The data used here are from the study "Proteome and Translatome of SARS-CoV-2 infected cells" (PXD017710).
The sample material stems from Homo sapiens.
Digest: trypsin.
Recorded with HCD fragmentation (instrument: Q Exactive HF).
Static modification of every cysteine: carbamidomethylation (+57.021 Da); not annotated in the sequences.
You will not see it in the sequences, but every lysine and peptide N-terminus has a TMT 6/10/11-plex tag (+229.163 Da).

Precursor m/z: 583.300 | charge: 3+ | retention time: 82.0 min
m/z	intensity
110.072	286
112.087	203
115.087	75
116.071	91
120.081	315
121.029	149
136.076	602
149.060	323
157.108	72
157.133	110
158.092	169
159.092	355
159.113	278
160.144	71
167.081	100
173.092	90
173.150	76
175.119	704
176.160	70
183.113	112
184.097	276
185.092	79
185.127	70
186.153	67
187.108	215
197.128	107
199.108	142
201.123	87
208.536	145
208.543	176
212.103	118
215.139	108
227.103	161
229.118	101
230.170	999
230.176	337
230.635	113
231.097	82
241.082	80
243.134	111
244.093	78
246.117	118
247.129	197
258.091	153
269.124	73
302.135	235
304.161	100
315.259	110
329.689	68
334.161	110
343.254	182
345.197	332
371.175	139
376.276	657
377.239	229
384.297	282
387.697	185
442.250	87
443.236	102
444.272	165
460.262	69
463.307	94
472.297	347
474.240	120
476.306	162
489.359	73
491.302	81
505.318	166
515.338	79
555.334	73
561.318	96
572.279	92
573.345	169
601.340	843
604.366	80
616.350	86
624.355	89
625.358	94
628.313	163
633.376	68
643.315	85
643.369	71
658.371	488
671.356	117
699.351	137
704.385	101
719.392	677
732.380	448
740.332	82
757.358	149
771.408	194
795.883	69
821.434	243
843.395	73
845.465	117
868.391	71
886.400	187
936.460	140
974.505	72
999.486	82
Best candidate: IEEMLENAERER
Estimated confidence: confident, 99%
Other contenders: -
Modified residues: only the fixed ones | Calculated mass: 1746.8773 Da | Explained intensity: 32% | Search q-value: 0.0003 | From protein: Double-strand break repair protein MRE11 (MRE11, P49959) | Residues: 340-351 | Order not shown by the fragments: N7-E9
Ions assigned: 112.087 -> imm R-NH3, 157.108 -> y1-H2O, 158.092 -> y1-NH3, 175.119 -> y1, 230.170 -> tag ion, 230.635 -> y3 2+, 304.161 -> y2, 315.259 -> a1, 343.254 -> b1, 387.697 -> y6 2+, 442.250 -> y3-H2O, 443.236 -> y3-NH3, 460.262 -> y3, 472.297 -> b2, 572.279 -> y4-NH3, 573.345 -> a3, 601.340 -> b3, 643.315 -> y5-NH3, 704.385 -> a4, 732.380 -> b4, 757.358 -> y6-NH3, 845.465 -> b5, 886.400 -> y7-NH3, 974.505 -> b6, 999.486 -> y8-NH3